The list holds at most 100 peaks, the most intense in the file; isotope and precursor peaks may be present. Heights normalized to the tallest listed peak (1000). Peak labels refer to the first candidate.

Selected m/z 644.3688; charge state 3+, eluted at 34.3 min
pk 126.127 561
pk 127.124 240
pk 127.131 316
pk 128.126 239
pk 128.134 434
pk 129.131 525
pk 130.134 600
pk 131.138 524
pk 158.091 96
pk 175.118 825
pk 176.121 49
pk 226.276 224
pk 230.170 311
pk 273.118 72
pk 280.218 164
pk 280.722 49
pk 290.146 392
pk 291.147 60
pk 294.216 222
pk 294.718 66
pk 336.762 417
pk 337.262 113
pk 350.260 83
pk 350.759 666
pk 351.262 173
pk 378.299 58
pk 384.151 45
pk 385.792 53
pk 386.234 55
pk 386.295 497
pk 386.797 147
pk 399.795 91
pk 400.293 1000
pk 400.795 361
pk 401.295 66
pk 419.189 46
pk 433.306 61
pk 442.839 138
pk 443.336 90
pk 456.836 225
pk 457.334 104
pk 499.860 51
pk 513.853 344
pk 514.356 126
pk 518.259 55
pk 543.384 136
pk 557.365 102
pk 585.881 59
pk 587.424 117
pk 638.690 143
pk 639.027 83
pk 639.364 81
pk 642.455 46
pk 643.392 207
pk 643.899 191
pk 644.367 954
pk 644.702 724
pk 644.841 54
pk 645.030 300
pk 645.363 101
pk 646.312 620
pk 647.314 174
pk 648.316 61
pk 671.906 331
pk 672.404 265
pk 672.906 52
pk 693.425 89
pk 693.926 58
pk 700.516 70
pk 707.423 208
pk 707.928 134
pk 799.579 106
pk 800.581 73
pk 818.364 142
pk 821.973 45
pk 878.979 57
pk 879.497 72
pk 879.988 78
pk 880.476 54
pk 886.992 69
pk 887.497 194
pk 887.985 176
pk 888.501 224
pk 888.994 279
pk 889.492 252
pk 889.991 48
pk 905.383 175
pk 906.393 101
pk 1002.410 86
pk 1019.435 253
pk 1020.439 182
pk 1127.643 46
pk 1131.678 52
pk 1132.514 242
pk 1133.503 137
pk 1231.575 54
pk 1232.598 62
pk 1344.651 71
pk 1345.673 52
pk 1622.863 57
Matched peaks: y1 = 175.118, y2 = 290.146, y3 = 419.189, y4 = 518.259, y6 = 646.312, y8 = 818.364, y9 = 905.383, y10 = 1019.435, y11 = 1132.514, y12 = 1231.575, y13 = 1344.651, b1 = 587.424, b1^2 = 294.216, b2 = 700.516, b2^2 = 350.759, b3 = 799.579, b3^2 = 400.293, b4^2 = 456.836, b5^2 = 513.853, b6^2 = 557.365, b7^2 = 585.881, b9^2 = 671.906, b10^2 = 707.423, b13^2 = 878.979, y1-NH3 = 158.091, y2-NH3 = 273.118, y10-NH3 = 1002.410, precursor-NH3^3 = 638.690, precursor^3 = 644.367, cleaved tag = 230.170, reporter ion = 126.127, reporter ion = 127.124, reporter ion = 127.131, reporter ion = 128.126, reporter ion = 128.134, reporter ion = 129.131, reporter ion = 130.134, reporter ion = 131.138, y1 iso1 = 176.121, y2 iso1 = 291.147, b1^2 iso1 = 294.718, b2^2 iso1 = 351.262, b3^2 iso1 = 400.795, b3^2 iso2 = 401.295, b4^2 iso1 = 457.334, b5^2 iso1 = 514.356, precursor-NH3^3 iso1 = 639.027, precursor-NH3^3 iso2 = 639.364, precursor^3 iso1 = 644.702, y6 iso1 = 647.314, y6 iso2 = 648.316, b9^2 iso1 = 672.404, b9^2 iso2 = 672.906, b10^2 iso1 = 707.928, b3 iso1 = 800.581, y9 iso1 = 906.393, y10 iso1 = 1020.439
Likeliest peptide: (tmt)-K(tmt)LVINSGN(deam)GAVEDR
Probability correct: 0.99
Next best: none
Mods: a TMT 6/10/11-plex tag on the N-terminus, a TMT 6/10/11-plex tag on K1 and deamidation on N8
Chemical formula: C77[13C]8H145N21[15N]2O27
Precursor mass error: -2.3 ppm
Explained intensity: 73%
Protein match: CD44 antigen (CD44, P16070)
Protein positions: 681-694
Protein's organism: Homo sapiens
Neutral mass: 1930.085 Da
Order taken from the database: none

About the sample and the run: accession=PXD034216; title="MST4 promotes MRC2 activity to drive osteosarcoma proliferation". Organism(s): Homo sapiens. Experimental condition: strain: SaOS-2; material: osteosarcoma cells; tmt mix: MST4 overexpression and empty vector control, three replicates each. Proteins were subjected to digestion with trypsin. Fragmentation by HCD; spectra measured on Orbitrap Fusion.